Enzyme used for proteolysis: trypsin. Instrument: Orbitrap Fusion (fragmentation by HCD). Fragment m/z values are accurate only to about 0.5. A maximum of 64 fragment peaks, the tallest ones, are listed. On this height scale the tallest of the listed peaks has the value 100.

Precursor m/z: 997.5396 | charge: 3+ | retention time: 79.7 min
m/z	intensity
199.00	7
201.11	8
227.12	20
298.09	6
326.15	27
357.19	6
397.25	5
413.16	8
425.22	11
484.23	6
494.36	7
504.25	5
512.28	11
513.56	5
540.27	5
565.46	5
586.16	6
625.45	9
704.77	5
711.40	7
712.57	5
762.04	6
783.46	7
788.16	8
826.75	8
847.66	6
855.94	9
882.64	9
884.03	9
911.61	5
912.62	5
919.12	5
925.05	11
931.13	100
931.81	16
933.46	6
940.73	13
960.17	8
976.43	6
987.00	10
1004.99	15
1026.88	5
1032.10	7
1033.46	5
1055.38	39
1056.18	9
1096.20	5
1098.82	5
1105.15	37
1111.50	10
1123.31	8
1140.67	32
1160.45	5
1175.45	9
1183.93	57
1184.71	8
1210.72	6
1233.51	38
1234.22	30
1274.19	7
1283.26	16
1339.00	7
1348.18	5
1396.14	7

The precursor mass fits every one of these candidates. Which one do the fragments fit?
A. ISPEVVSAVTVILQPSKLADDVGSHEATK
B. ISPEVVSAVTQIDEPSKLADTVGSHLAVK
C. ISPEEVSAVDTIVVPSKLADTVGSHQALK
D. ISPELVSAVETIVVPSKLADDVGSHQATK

Answer: B

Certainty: confident
Peaks accounted for:
201.11  b2
298.09  b3
625.45  b6
711.40  y7
762.04  y15++
826.75  y16++
855.94  y25+++
882.64  b9
884.03  y17++
911.61  y9
925.05  y27-H2O+++
931.13  y27+++
931.81  y18-H2O++
940.73  y18++
1004.99  y19++
1055.38  y20++
1111.50  b11
1183.93  y23++
1210.72  y12
1233.51  y24++
1396.14  y27++